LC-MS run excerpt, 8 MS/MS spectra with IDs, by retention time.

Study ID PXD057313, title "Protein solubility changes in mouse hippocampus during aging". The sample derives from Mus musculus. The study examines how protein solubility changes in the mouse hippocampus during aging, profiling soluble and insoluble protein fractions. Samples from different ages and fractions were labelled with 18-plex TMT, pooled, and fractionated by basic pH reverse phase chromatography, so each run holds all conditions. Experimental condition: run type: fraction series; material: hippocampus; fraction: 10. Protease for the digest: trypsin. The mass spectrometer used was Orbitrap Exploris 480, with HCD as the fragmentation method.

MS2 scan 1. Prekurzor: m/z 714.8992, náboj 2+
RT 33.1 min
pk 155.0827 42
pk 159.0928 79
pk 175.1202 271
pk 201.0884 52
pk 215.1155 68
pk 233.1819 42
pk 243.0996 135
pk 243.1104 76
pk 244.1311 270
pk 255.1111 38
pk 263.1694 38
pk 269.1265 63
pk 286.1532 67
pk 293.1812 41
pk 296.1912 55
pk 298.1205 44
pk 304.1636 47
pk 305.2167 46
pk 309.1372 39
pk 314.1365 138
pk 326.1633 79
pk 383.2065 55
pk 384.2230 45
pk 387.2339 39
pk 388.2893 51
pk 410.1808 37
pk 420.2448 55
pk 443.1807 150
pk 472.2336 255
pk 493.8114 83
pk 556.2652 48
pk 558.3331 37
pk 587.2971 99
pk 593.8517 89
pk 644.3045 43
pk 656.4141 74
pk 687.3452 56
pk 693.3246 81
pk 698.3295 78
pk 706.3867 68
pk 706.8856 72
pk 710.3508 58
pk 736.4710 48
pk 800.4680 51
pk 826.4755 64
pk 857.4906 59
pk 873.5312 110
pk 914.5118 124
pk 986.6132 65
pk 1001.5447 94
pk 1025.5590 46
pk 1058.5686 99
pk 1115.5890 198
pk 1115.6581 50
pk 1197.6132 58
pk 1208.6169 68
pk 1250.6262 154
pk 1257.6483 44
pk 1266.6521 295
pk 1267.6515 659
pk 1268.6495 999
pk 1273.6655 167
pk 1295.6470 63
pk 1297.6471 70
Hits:
1. [+42.0106]-AEAELHK[+304.2071]ER, 99%
Formula: C55[13C]7H102N16[15N]2O20
Mass error: +10.2 ppm
Peak labels:
175.12 y1
243.10 b2
286.15 y2-H2O
304.16 y2
305.22 cleaved tag
314.14 b3
443.18 b4
493.81 y5 2+
556.27 b5
558.33 y6 2+
593.85 y7 2+
693.32 b6
706.39 parent-NH3 2+
706.89 parent-NH3 2+ isotope
736.47 y3
873.53 y4
986.61 y5
1115.66 y6

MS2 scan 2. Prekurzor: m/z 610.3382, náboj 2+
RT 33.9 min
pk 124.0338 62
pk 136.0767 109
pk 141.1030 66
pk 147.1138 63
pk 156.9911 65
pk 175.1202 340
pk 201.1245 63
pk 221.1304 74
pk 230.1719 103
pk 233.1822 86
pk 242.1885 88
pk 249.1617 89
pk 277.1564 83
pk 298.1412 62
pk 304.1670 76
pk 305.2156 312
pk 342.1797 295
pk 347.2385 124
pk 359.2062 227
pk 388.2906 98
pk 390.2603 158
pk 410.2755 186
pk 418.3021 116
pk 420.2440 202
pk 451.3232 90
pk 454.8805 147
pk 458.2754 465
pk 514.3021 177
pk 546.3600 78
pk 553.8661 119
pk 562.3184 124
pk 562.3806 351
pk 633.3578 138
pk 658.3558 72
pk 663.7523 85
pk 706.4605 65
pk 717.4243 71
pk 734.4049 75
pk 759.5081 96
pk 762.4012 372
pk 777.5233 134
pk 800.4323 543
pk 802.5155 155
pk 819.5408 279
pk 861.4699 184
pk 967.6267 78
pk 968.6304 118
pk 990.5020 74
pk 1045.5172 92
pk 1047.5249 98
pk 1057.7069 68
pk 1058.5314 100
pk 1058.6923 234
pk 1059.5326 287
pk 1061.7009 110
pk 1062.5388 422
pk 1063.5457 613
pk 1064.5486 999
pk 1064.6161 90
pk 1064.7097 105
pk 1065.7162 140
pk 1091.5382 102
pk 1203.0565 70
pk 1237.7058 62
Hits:
1. [+304.2071]-DAAAEVPSR, 98%
Formula: C45[13C]7H87N13[15N]2O18
Mass error: +7.3 ppm
Peak labels:
175.12 y1
221.13 y4-NH3 2+
305.22 cleaved tag
342.18 y3-NH3
359.21 y3
420.24 b1
458.28 y4
562.32 b3
633.36 b4
658.36 y6
734.40 a5
762.40 b5
800.43 y8
861.47 b6

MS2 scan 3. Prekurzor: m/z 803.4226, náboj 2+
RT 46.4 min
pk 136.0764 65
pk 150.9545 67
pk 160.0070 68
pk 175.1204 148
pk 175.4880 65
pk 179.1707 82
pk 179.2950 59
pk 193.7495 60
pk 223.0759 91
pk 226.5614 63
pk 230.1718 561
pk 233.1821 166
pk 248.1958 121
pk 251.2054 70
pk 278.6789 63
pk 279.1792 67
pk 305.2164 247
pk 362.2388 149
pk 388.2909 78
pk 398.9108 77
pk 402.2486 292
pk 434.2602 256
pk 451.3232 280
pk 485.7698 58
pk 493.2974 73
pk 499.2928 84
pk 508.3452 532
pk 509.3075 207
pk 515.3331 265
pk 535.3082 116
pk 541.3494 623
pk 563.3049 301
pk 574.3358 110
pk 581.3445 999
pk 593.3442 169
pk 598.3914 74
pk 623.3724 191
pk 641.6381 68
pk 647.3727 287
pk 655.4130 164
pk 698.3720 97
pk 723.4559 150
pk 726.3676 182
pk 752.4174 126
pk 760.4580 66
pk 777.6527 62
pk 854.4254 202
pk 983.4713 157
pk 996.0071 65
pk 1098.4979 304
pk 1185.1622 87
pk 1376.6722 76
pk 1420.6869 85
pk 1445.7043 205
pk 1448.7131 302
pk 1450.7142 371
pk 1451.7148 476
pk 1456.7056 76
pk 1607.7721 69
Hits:
1. [+304.2071]-EEYQEDGK[+304.2071], 99%
Formula: C57[13C]14H110N12[15N]4O25
Mass error: +7.9 ppm
Peak labels:
136.08 immonium Y
305.22 cleaved tag
434.26 b1
451.32 y1
508.35 y2
535.31 a2
563.30 b2
623.37 y3
698.37 a3
726.37 b3
752.42 y4
854.43 b4
983.47 b5
1098.50 b6

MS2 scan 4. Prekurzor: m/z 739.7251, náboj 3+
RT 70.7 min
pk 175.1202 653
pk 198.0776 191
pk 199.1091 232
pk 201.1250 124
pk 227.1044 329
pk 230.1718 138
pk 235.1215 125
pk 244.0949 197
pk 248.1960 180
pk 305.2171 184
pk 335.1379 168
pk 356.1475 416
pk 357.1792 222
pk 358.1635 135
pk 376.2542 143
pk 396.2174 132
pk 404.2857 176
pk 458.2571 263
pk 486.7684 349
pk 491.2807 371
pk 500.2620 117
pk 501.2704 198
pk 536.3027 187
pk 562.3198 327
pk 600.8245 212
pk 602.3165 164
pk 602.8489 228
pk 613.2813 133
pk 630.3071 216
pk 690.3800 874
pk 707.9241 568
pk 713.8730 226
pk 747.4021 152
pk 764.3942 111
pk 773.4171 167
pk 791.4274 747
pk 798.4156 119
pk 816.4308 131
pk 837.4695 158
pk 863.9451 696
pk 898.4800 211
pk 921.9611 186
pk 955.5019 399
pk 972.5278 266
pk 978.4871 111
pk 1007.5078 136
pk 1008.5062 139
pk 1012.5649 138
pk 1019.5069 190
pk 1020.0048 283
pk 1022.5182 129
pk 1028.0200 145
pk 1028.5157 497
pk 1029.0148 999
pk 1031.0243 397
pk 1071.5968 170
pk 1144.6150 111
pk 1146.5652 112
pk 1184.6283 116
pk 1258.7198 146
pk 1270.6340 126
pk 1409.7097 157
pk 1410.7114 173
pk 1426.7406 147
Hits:
1. [+304.2071]-ADAQTPEEVGPSEASLRR, 99%
Formula: C86[13C]7H154N26[15N]2O34
Mass error: +8.0 ppm
Peak labels:
175.12 y1
199.11 internal TP
201.13 internal SL
227.10 internal PE
305.22 cleaved tag
356.15 internal PEE
358.16 internal EEV
376.25 b1
458.26 y8 2+
486.77 y9 2+
491.28 b2
536.30 y10 2+
562.32 b3
600.82 y11 2+
690.38 b4
713.87 y13 2+
764.39 y14 2+
773.42 b5-H2O
791.43 b5
863.95 y16 2+
898.48 y8-NH3
955.50 y9-NH3
972.53 y9
1071.60 y10
1146.57 b8
1409.71 y13-NH3
1410.71 y13-NH3 isotope
1426.74 y13

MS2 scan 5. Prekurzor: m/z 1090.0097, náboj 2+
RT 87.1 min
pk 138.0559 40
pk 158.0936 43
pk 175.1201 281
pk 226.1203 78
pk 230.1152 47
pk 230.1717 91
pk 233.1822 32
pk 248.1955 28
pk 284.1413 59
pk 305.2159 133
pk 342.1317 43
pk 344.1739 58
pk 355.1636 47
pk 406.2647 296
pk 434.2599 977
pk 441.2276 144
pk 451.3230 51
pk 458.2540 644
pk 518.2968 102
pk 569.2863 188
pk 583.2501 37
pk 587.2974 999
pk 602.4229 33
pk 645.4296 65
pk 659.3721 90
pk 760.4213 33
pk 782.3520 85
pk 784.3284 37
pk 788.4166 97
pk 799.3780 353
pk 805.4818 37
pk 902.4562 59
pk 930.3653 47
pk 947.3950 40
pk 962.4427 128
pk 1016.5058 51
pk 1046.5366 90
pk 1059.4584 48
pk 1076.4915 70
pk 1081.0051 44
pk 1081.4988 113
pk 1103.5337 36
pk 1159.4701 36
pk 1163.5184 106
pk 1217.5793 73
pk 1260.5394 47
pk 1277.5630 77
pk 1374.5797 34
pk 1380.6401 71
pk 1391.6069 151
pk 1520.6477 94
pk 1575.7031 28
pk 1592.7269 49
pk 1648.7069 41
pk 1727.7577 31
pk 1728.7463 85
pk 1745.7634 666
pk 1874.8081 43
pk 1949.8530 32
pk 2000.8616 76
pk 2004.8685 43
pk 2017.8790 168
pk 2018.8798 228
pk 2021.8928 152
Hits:
1. [+304.2071]-EPQENNSNYPDEPWR, 99%
Formula: C88[13C]7H136N24[15N]2O33
Mass error: +5.0 ppm
Peak labels:
158.09 y1-NH3
175.12 y1
226.12 internal PQ
284.14 internal PW
305.22 cleaved tag
342.13 internal PDE
344.17 y2-NH3
355.16 internal PQE
406.26 a1
434.26 b1
441.23 y3-NH3
458.25 y3
569.29 y4-H2O
583.25 internal PQENN
587.30 y4
659.37 b3
760.42 a4
782.35 y6-NH3
788.42 b4
799.38 y6
902.46 b5
962.44 y7
1016.51 b6
1059.46 y8-NH3
1076.49 y8
1081.01 parent-H2O 2+
1081.50 parent-NH3 2+
1103.53 b7
1163.52 y9
1217.58 b8
1260.54 y10-NH3
1277.56 y10
1374.58 y11-NH3
1380.64 b9
1391.61 y11
1520.65 y12
1575.70 b11-NH3
1592.73 b11
1648.71 y13
1727.76 y14-H2O
1728.75 y14-NH3
1745.76 y14

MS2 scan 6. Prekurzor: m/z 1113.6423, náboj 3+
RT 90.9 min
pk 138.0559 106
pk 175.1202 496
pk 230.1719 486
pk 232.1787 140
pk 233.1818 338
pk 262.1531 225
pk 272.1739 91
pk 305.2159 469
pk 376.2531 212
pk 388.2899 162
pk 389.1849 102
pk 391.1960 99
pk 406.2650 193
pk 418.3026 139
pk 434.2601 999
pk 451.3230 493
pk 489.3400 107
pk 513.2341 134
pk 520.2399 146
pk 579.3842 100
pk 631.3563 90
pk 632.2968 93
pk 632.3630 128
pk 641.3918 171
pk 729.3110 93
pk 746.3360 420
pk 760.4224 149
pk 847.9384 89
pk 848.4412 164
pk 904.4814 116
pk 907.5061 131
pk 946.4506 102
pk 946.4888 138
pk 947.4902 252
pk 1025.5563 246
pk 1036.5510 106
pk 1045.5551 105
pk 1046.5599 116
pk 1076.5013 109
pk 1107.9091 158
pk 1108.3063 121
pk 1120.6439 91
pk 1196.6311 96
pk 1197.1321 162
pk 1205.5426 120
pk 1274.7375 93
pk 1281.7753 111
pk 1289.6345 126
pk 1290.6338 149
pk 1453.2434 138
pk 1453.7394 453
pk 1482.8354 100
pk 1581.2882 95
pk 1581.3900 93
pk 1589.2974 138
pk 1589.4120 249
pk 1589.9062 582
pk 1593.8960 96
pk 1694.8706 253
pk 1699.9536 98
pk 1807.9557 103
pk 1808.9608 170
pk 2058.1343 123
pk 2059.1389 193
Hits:
1. [+304.2071]-ALSSEGK[+304.2071]PYVTK[+304.2071]EELYQNLTR, 90%
Formula: C131[13C]21H247N31[15N]6O45
Mass error: +10.4 ppm
Peak labels:
175.12 y1
305.22 cleaved tag
376.25 b1
489.34 b2
631.36 y5
641.39 b7 2+
907.51 y7
1036.55 y8
1281.78 b7
2058.13 y14
2059.14 y14 isotope

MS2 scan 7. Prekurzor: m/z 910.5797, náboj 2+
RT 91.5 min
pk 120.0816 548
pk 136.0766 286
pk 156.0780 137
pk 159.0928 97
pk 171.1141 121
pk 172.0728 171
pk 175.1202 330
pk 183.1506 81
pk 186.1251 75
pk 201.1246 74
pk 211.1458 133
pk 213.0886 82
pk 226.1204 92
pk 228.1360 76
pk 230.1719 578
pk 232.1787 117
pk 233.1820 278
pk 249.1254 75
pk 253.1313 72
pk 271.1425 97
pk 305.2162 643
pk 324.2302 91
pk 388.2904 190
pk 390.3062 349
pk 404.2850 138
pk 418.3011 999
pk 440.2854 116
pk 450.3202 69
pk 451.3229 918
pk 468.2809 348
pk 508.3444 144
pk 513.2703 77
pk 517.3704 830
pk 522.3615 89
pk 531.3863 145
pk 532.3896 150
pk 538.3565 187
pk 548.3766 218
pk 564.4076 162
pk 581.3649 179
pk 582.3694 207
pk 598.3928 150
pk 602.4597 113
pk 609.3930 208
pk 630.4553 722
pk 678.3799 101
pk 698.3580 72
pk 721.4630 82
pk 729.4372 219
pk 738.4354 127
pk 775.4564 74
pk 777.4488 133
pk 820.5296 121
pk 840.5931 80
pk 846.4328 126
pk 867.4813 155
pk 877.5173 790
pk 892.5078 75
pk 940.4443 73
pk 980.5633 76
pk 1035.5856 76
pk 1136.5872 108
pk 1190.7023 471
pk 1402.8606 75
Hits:
1. [+304.2071]-IVIPLIEEASK[+304.2071], 99%
Formula: C72[13C]14H148N14[15N]4O23
Mass error: +7.3 ppm
Peak labels:
305.22 cleaved tag
324.23 internal IPL
390.31 a1
418.30 b1
451.32 y1
517.37 b2
538.36 y2
602.46 a3
609.39 y3
630.46 b3
738.44 y4
840.59 b5
867.48 y5
980.56 y6
1190.70 y8
1402.86 y10

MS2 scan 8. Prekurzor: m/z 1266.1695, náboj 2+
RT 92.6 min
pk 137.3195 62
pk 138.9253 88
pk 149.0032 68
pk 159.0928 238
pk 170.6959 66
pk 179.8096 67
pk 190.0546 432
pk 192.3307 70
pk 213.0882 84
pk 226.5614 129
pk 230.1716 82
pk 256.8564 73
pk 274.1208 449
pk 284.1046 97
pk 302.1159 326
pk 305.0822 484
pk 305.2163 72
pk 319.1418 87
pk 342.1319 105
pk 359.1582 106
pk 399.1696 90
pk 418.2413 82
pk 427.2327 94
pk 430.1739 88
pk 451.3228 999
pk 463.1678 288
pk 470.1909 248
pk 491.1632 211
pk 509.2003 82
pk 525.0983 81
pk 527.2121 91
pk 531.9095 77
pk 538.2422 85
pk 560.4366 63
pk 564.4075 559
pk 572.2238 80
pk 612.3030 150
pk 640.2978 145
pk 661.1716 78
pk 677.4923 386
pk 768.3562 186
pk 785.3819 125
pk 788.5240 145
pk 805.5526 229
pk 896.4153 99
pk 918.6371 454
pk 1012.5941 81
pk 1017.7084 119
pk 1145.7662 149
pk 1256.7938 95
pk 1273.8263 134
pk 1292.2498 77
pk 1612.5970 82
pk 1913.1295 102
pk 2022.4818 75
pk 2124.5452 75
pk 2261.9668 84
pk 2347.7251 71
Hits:
1. [+42.0106]-M[+15.9949]DWQPDEQGLQQVLQLLK[+304.2071], 99%
Formula: C106[13C]7H180N26[15N]2O35S
Mass error: +7.2 ppm
Peak labels:
159.09 immonium W
190.05 b1
213.09 internal PD
274.12 internal DW-CO
302.12 internal DW
305.08 b2
305.22 cleaved tag
342.13 internal PDE
427.23 internal QGLQ
430.17 internal DWQ
451.32 y1
463.17 a3
470.19 internal QPDE
491.16 b3
527.21 internal PDEQG
564.41 y2
640.30 internal PDEQGL
677.49 y3
788.52 y4-NH3
805.55 y4
918.64 y5
1017.71 y6
1145.77 y7
1256.79 y8-NH3
1273.83 y8
1913.13 y14